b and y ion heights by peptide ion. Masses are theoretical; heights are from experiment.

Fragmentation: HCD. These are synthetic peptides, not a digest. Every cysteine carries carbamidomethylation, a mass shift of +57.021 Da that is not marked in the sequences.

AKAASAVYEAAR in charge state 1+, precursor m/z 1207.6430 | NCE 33
175.119	79	y1
200.139	10	b2
246.156	14	y2
271.176	13	b3
317.193	100	y3
342.214	10	b4
429.246	15	b5
446.236	16	y4
500.283	37	b6
599.351	55	b7
609.299	22	y5
708.367	10	y6
762.414	41	b8
779.405	19	y7
866.437	10	y8
891.457	39	b9
937.474	10	y9
962.494	30	b10
1008.511	9	y10
1033.531	41	b11

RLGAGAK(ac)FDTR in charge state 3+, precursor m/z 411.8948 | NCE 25
175.119	3	y1
269.635	12	y4 2+
276.167	75	y2
327.214	2	b3
348.711	6	b7 2+
354.687	20	y5 2+
390.206	3	y6 2+
391.194	38	y3
398.251	6	b4
418.717	1	y7 2+
455.272	32	b5
526.310	30	b6
538.262	100	y4
696.415	25	b7
708.367	21	y5
779.405	2	y6

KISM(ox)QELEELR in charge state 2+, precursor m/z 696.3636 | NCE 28
175.119	23	y1
242.186	30	b2
288.203	65	y2
329.218	7	b3
417.246	22	y3
476.254	5	b4
546.288	18	y4
575.774	15	y9 2+
632.316	9	y10 2+
659.372	23	y5
733.355	8	b6
788.415	23	y6
846.439	4	b7
916.473	35	y7
975.482	7	b8
1063.509	14	y8
1104.524	23	b9
1150.541	100	y9
1217.608	3	b10
1263.625	19	y10

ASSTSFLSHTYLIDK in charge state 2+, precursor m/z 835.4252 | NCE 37
147.113	64	y1
159.076	29	b2
246.108	5	b3
262.140	100	y2
375.224	38	y3
434.188	4	b5
445.243	5	y7 2+
488.308	24	y4
618.835	4	y10 2+
651.371	26	y5
662.351	6	y11 2+
752.419	26	y6
756.391	4	y13 2+
889.478	18	y7
918.432	6	b9
976.510	36	y8
1019.479	16	b10
1089.594	20	y9
1182.543	10	b11
1236.662	13	y10
1295.627	10	b12
1323.694	17	y11
1424.742	4	y12

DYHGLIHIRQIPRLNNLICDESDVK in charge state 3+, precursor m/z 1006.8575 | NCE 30
147.113	56	y1
246.181	100	y2
361.208	9	y3
416.156	14	b3
448.240	17	y4
473.178	7	b4
577.283	25	y5
586.262	9	b5
617.328	3	b10 2+
673.870	5	b11 2+
692.310	3	y6
699.346	5	b6
800.447	3	b13 2+
836.920	3	y14 2+
852.340	9	y7
949.489	5	b8
965.424	3	y8
971.032	6	b16 2+
1027.574	9	b17 2+
1084.116	16	b18 2+
1160.613	6	y19 2+
1164.131	7	b19 2+
1221.645	33	b20 2+
1286.166	13	b21 2+
1302.208	12	y22 2+
1329.682	12	b22 2+
1387.196	83	b23 2+
1436.730	12	b24 2+

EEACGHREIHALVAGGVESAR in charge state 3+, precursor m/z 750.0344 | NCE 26
175.119	10	y1
333.188	8	y3
462.231	7	y4
583.817	17	y12 2+
610.267	52	b10 2+
618.321	19	y6
640.359	6	y13 2+
645.786	89	b11 2+
675.342	73	y7
702.328	99	b12 2+
746.379	100	y8
751.862	89	b13 2+
787.381	57	b14 2+
815.891	15	b15 2+
845.448	66	y9
879.972	9	y17 2+
958.532	35	y10
969.384	8	b8
995.505	16	y19 2+
1029.569	30	y11
1037.492	6	b20 2+
1082.468	11	b9
1166.628	8	y12